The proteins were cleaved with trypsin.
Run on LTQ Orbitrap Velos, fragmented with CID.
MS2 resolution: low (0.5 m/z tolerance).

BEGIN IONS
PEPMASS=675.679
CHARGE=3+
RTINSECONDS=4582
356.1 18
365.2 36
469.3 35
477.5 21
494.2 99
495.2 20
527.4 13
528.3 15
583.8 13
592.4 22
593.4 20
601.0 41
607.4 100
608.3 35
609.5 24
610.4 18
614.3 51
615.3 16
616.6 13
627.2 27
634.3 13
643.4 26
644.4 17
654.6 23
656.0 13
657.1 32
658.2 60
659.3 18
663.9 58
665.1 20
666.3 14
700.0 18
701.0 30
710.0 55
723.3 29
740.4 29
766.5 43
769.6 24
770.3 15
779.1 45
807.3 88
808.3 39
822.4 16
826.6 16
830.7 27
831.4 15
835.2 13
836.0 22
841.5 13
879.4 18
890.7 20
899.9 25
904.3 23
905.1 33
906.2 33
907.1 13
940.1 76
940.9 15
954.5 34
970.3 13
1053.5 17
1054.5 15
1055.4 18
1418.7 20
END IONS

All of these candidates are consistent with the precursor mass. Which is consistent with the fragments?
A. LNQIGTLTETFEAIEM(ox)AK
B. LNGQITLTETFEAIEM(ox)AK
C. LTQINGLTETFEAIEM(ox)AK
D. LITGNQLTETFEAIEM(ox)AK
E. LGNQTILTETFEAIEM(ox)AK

Answer A: LNQIGTLTETFEAIEM(ox)AK. Matched fragment ions of the b and y series: 21 for A, 17 for B, 17 for C, 17 for D and 16 for E.

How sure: 99%
Peak assignments: y3 365.2, y4 494.2, y5 607.4, y7 807.3, y8 954.5, y9 1055.4, y9++ 528.3, y11++ 643.4, y12++ 700.0, y14++ 779.1, y16++ 899.9, b3 356.1, b4 469.3, b6 627.2, b7 740.4, b8 841.5, b13 1418.7, b13++ 710.0, b14++ 766.5, b15++ 831.4, b17++ 940.1, y10-H2O++ 583.8, y11-H2O++ 634.3, b7-NH3 723.3, b10-H2O 1053.5, b10-H2O++ 527.4, b11-H2O++ 601.0, b13-H2O++ 701.0, y4 iso1 495.2, y5 iso1 608.3, y7 iso1 808.3